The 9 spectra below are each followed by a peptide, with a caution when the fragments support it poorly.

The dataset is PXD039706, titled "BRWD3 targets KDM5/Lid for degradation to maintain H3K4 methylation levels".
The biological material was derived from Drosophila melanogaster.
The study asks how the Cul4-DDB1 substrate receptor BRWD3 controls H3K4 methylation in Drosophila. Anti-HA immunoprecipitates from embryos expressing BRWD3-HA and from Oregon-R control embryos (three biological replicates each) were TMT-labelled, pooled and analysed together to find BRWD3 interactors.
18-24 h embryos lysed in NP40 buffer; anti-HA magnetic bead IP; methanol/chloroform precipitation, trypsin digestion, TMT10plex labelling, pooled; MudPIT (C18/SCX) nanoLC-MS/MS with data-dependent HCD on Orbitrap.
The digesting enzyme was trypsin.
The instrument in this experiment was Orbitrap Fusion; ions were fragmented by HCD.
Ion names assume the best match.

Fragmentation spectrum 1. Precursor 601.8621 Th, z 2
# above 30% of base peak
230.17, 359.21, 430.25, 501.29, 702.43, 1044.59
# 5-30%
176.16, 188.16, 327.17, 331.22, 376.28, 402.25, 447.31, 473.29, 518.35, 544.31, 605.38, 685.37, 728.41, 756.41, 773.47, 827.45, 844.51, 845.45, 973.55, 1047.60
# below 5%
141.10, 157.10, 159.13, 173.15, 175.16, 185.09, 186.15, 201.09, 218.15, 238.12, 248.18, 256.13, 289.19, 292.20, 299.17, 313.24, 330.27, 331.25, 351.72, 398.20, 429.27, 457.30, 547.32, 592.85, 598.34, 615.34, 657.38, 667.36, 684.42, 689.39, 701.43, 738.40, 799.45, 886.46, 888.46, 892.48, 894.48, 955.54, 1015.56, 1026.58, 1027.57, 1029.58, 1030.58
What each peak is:
mz,ion
376.28,y1
447.31,y2
518.35,y3
605.38,y4
702.43,y5
351.72,y5(2+)
773.47,y6
844.51,y7
359.21,b1
430.25,b2
501.29,b3
598.34,b4
685.37,b5
756.41,b6
827.45,b7
684.42,y5-H2O
667.36,b5-H2O
738.40,b6-H2O
331.22,a1
402.25,a2
473.29,a3
657.38,a5
728.41,a6
799.45,a7
592.85,p-H2O(2+)
157.10,int. PS-CO
185.09,int. PS
238.12,int. APS-H2O
256.13,int. APS
327.17,int. AAPS
230.17,tag ion
Plausible peptides:
1. [TMT6plex]-EAAPSAAK[TMT6plex] (very strong)
Calculated monoisotopic mass: 1201.7072 Da
Intensity explained: 79%
From protein: IP17216p (RpL23a, A1A6X4)
Measured neutral mass: 1201.710 Da

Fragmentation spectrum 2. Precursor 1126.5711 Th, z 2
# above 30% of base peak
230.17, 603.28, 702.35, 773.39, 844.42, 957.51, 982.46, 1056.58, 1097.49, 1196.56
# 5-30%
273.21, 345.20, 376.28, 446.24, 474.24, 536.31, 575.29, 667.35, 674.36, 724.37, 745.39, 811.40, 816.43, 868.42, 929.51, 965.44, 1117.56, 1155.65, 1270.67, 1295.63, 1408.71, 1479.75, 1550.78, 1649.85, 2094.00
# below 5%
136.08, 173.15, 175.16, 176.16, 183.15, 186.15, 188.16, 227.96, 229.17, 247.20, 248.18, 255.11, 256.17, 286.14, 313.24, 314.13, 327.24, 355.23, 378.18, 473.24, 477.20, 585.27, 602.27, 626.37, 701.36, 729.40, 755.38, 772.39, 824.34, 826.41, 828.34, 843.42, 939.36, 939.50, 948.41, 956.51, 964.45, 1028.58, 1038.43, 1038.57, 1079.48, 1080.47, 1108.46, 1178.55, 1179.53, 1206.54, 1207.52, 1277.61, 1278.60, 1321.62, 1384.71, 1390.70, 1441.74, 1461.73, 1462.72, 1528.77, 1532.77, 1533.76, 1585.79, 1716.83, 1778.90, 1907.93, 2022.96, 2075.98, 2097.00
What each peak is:
mz,ion
376.28,y1
536.31,y2
667.35,y3
724.37,y4
811.40,y5
868.42,y6
982.46,y7
1097.49,y8
1196.56,y9
1295.63,y10
1408.71,y11
1479.75,y12
1550.78,y13
1649.85,y14
1778.90,y15
1907.93,y16
345.20,b1
474.24,b2
603.28,b3
702.35,b4
773.39,b5
844.42,b6
957.51,b7
1056.58,b8
1155.65,b9
1270.67,b10
1384.71,b11
1441.74,b12
1528.77,b13
1585.79,b14
1716.83,b15
964.45,y7-H2O
965.44,y7-NH3
1079.48,y8-H2O
1080.47,y8-NH3
1178.55,y9-H2O
1179.53,y9-NH3
1277.61,y10-H2O
1278.60,y10-NH3
1390.70,y11-H2O
1461.73,y12-H2O
1462.72,y12-NH3
1532.77,y13-H2O
1533.76,y13-NH3
816.43,y14-H2O(2+)
585.27,b3-H2O
755.38,b5-H2O
826.41,b6-H2O
939.50,b7-H2O
1038.57,b8-H2O
446.24,a2
575.29,a3
674.36,a4
745.39,a5
929.51,a7
1028.58,a8
1117.56,p-H2O(2+)
256.17,int. AAL
355.23,int. VAAL
230.17,tag ion
Plausible peptides:
1. [TMT6plex]-DEEVAALVVDNGSGMC[Carbamidomethyl]K[TMT6plex] (very strong)
Calculated monoisotopic mass: 2251.1230 Da
Intensity explained: 91%
Measured neutral mass: 2251.128 Da

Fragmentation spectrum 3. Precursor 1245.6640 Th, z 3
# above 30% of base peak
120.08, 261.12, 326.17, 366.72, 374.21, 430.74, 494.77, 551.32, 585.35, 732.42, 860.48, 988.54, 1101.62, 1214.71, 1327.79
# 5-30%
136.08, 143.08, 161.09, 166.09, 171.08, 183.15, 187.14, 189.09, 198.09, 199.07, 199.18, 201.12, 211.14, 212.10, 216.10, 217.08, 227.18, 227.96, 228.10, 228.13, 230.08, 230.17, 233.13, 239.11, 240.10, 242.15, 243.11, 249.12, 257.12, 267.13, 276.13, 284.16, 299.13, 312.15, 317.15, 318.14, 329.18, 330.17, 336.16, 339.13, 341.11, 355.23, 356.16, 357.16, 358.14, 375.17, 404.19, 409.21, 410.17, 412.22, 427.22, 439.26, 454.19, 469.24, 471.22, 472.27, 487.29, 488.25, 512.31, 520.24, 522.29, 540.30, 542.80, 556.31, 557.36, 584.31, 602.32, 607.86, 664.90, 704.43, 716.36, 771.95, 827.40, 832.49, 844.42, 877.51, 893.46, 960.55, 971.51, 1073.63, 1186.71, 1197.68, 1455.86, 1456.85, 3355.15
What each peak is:
mz,ion
166.09,y1
267.13,y2
893.46,y8
472.27,b3
585.35,b4
732.42,b5
860.48,b6
988.54,b7
1101.62,b8
1214.71,b9
1327.79,b10
1455.86,b11
249.12,y2-H2O
336.16,y3-H2O
971.51,b7-NH3
1197.68,b9-NH3
557.36,a4
704.43,a5
832.49,a6
960.55,a7
1073.63,a8
1186.71,a9
312.15,int. LDT-H2O
317.15,int. SGTA
326.17,int. PLD
329.18,int. LQS
330.17,int. LDT
355.23,int. QLI
358.14,int. DNQ
374.21,int. PYL
375.17,int. NPY
404.19,int. FQQ
427.22,int. PLDT
471.22,int. IDNQ
487.29,int. PYLI
488.25,int. LNPY
540.30,int. PLDTL
602.32,int. PYLID
716.36,int. PYLIDN
120.08,imm F
136.08,imm Y
230.17,tag ion
1456.85,b11 13C
Plausible peptides:
1. [TMT6plex]-AGNLFQQLILQSGTALNPYLIDNQPLDTLSTF (strong)
Calculated monoisotopic mass: 3733.9770 Da
Intensity explained: 57%
From protein: Glutactin (Glt, P33438)
Measured neutral mass: 3733.970 Da

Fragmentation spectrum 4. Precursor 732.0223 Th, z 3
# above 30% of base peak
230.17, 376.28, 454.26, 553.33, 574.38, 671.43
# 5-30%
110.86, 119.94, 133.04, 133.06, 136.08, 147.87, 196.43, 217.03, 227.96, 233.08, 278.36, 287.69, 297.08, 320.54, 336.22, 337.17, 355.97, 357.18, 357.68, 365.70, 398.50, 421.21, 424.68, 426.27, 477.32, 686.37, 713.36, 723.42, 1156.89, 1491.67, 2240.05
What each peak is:
mz,ion
376.28,y1
477.32,y2
574.38,y3
287.69,y3(2+)
671.43,y4
336.22,y4(2+)
454.26,b2
553.33,b3
713.36,b4
357.18,b4(2+)
421.21,b5(2+)
426.27,a2
133.04,imm C(cam)
136.08,imm Y
230.17,tag ion
357.68,b4(2+) 13C
Plausible peptides:
1. [TMT6plex]-SHVC[Carbamidomethyl]QYNEDC[Carbamidomethyl]PPTK[TMT6plex] via the M+1 peak (very strong)
Calculated monoisotopic mass: 2192.0396 Da
Intensity explained: 67%
From protein: Dumpy, isoform Q (dpy, M9PB30)
Measured neutral mass: 2193.045 Da (M+1 peak)

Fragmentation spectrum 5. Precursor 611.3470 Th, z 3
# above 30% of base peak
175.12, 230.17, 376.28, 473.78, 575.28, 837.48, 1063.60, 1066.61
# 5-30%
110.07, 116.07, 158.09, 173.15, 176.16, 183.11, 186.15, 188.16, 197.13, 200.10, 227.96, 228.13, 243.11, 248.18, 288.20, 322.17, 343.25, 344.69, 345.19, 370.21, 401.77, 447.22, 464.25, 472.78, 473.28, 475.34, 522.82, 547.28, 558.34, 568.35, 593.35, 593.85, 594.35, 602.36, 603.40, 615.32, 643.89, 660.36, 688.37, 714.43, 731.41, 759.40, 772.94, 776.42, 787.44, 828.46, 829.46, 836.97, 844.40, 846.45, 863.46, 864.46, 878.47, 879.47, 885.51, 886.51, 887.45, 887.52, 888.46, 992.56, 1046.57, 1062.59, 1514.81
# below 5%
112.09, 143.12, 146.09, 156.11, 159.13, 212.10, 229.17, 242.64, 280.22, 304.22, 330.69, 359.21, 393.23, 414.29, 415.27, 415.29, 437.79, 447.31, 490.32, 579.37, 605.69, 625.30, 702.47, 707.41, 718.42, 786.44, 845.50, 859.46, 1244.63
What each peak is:
mz,ion
376.28,y1
475.34,y2
603.40,y3
845.50,y5
447.22,b2
575.28,b3
688.37,b4
759.40,b5
887.45,b6
714.43,y4-NH3
547.28,a3
731.41,a5
859.46,a6
230.17,tag ion
888.46,b6 13C
Plausible peptides:
1. [TMT6plex]-GC[Carbamidomethyl]QIAQVNQQVK[TMT6plex] via the M+1 peak (very strong)
Calculated monoisotopic mass: 1830.0187 Da
Intensity explained: 30%
From protein: Ectopic P granules protein 5 homolog (Epg5, Q9VE34)
Measured neutral mass: 1831.019 Da (M+1 peak)

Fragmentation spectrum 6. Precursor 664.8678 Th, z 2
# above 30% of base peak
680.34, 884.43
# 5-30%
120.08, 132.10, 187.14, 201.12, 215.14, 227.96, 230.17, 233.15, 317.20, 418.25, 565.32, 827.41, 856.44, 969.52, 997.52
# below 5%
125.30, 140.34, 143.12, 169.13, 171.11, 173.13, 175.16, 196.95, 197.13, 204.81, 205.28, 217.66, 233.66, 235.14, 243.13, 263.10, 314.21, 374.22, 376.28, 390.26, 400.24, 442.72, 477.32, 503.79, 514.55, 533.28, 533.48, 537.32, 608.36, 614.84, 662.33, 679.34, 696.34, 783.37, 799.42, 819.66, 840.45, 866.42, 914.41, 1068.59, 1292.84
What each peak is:
mz,ion
132.10,y1
233.15,y2
317.20,b1
418.25,b2
565.32,b3
680.34,b4
827.41,b5
884.43,b6
997.52,b7
215.14,y2-H2O
314.21,y3-H2O
400.24,b2-H2O
662.33,b4-H2O
866.42,b6-H2O
390.26,a2
537.32,a3
799.42,a5
856.44,a6
969.52,a7
143.12,int. GL-CO
171.11,int. GL
173.13,int. VT-CO
201.12,int. VT
263.10,int. FD
120.08,imm F
230.17,tag ion
Plausible peptides:
1. [TMT6plex]-STFDFGLVTL (very strong)
Calculated monoisotopic mass: 1327.7227 Da
Intensity explained: 86%
From protein: Titin (sls, Q9I7U4)
Measured neutral mass: 1327.721 Da

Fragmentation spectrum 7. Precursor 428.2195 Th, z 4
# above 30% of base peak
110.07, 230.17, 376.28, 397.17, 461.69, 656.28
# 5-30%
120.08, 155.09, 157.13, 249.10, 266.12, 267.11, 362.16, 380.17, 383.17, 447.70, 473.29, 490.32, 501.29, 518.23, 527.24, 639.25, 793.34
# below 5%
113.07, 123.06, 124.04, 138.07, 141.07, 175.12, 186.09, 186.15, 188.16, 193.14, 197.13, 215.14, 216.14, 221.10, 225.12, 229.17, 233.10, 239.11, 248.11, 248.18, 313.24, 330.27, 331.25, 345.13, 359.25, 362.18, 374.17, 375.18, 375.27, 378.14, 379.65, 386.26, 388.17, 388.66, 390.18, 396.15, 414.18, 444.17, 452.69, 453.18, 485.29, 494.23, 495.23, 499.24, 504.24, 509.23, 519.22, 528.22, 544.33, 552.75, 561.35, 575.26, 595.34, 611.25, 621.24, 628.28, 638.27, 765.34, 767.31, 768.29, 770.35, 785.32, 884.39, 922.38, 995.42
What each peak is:
mz,ion
376.28,y1
490.32,y2
561.35,y3
266.12,b2
380.17,b3
527.24,b4
656.28,b5
793.34,b6
397.17,b6(2+)
922.38,b7
461.69,b7(2+)
518.23,b8(2+)
575.26,b9(2+)
359.25,y1-NH3
473.29,y2-NH3
544.33,y3-NH3
248.11,b2-H2O
249.10,b2-NH3
362.16,b3-H2O
509.23,b4-H2O
638.27,b5-H2O
639.25,b5-NH3
388.17,b6-H2O(2+)
388.66,b6-NH3(2+)
452.69,b7-H2O(2+)
453.18,b7-NH3(2+)
499.24,a4
628.28,a5
765.34,a6
186.09,int. NA
239.11,int. EH-CO
267.11,int. EH
378.14,int. EHE-H2O
390.18,int. QNF
396.15,int. EHE
414.18,int. FEH
494.23,int. HELN
519.22,int. QNFE
528.22,int. NFEH
110.07,imm H
120.08,imm F
230.17,tag ion
Plausible peptides:
1. HQNFEHELNANK[TMT6plex] (very strong)
Calculated monoisotopic mass: 1708.8484 Da
Intensity explained: 78%
From protein: Spectrin alpha chain (alpha-Spec, P13395)
Measured neutral mass: 1708.849 Da

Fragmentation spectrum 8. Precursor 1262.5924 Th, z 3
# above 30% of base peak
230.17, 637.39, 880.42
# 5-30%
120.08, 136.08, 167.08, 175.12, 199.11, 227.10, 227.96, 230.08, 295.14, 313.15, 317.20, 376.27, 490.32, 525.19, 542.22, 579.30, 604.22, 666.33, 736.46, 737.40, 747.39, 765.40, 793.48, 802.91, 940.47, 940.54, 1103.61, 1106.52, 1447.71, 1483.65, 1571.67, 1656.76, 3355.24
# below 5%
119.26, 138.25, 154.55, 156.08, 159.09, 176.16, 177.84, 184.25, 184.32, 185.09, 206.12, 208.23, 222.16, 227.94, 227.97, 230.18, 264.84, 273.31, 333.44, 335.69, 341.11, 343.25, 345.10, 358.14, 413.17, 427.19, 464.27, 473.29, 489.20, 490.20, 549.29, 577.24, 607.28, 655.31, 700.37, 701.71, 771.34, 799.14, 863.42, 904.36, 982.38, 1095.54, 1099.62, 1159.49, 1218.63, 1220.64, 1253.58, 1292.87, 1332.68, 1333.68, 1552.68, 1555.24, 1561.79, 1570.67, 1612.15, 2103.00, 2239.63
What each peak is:
mz,ion
376.27,y1
490.32,y2
637.39,y3
736.46,y4
793.48,y5
940.54,y6
1103.61,y7
1218.63,y8
1332.68,y9
1447.71,y10
317.20,b1
464.27,b2
579.30,b3
666.33,b4
765.40,b5
880.42,b6
1106.52,b8
1253.58,b9
1483.65,b11
1570.67,b12
473.29,y2-NH3
747.39,b5-H2O
1552.68,b12-H2O
737.40,a5
167.08,int. PS-H2O
185.09,int. PS
199.11,int. PE-CO
227.10,int. PE
230.08,int. ND
295.14,int. PSQ-H2O
313.15,int. PSQ
345.10,int. DND
358.14,int. QND
427.19,int. PSQN
489.20,int. DPEF
542.22,int. PSQND
604.22,int. PEFDD
655.31,int. PSQNDI
120.08,imm F
136.08,imm Y
230.17,tag ion
1333.68,y9 13C
1571.67,b12 13C
Plausible peptides:
1. [TMT6plex]-SFDSVDPEFDDSLPSQNDIDNDYFGVFNK[TMT6plex] via the M+1 peak (strong)
Calculated monoisotopic mass: 3783.7470 Da
Intensity explained: 73%
From protein: LD23875p (Dmel\CG10565, Q9VP77)
Measured neutral mass: 3784.755 Da (M+1 peak)

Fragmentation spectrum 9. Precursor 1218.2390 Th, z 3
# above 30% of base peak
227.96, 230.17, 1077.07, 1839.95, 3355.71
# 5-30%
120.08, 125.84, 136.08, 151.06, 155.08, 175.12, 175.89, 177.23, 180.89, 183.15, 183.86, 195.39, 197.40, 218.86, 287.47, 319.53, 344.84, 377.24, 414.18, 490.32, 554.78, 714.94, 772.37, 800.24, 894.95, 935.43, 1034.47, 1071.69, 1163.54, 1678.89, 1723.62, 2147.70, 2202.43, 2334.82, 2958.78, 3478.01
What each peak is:
mz,ion
175.12,y1
1839.95,y16
772.37,b5
935.43,b6
1163.54,b8
120.08,imm F
136.08,imm Y
230.17,tag ion
Plausible peptides:
1. [TMT6plex]-NPTDDYLDGMM[Oxidation]NEAPGPINFTMFLTLFGER via the M+1 peak (very weak)
2. [TMT6plex]-NPTDDYLDGM[Oxidation]MNEAPGPINFTMFLTLFGER via the M+1 peak (very weak)
The peaks do not settle the modification site.
Measured neutral mass: 3651.695 Da (M+1 peak)